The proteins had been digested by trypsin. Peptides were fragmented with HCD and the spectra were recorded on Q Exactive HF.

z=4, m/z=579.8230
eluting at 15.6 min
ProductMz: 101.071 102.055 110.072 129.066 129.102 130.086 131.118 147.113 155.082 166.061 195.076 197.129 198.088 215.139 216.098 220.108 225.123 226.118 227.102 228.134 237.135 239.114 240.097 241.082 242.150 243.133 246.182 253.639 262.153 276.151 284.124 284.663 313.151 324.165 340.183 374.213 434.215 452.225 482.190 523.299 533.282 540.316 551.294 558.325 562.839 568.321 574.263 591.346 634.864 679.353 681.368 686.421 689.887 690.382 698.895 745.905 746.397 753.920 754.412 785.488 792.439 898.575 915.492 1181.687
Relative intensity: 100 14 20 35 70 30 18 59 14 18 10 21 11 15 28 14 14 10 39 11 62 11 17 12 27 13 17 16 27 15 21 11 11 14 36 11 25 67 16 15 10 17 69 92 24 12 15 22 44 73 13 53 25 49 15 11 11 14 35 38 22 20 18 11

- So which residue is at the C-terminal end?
  K = lysine.

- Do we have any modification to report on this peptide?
  Modifications to report: none.

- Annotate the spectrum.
  147.11 [y(1)+]; 246.18 [y(2)+]; 558.33 [y(6)+]; 686.42 [y(7)+]; 785.49 [y(8)+]; 898.58 [y(9)+]; 562.84 [y(11)++]; 1181.69 [y(12)+]; 591.35 [y(12)++]; 634.86 [y(13)++]; 698.90 [y(14)++]; 237.14 [b(2)+]; 324.17 [b(3)+]; 452.23 [b(4)+]; 551.29 [b(5)+]; 276.15 [b(5)++]; 679.35 [b(6)+]; 340.18 [b(6)++]; 792.44 [b(7)+]; 129.10 [y(1)-H2O+]; 130.09 [y(1)-NH3+]; 540.32 [y(6)-H2O+]; 689.89 [y(14)-H2O++]; 690.38 [y(14)-NH3++]; 753.92 [y(15)-H2O++]; 754.41 [y(15)-NH3++]; 434.22 [b(4)-H2O+]; 533.28 [b(5)-H2O+]; 523.30 [a(5)+]; 129.07 [GA internal]; 155.08 [GP internal]; 198.09 [SQ-H2O internal]; 215.14 [EL-CO internal]; 216.10 [SQ internal]; 225.12 [EL-H2O internal]; 226.12 [PGA internal]; 227.10 [PE internal]; 228.13 [QV internal]; 242.15 [QL internal]; 243.13 [EL internal]; 284.12 [GPE internal]; 313.15 [PGAS internal]; 101.07 [Imm-Q]; 102.06 [Imm-E]; 110.07 [Imm-H]

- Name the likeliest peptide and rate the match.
  VHSQVQLQQSGPELVKPGASVK
ID confidence: 99%

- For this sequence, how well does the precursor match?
  The theoretical m/z is 579.8222, which gives an error of +1.4 ppm.

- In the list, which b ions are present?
  b2, b3, b4, b5, b6 and b7.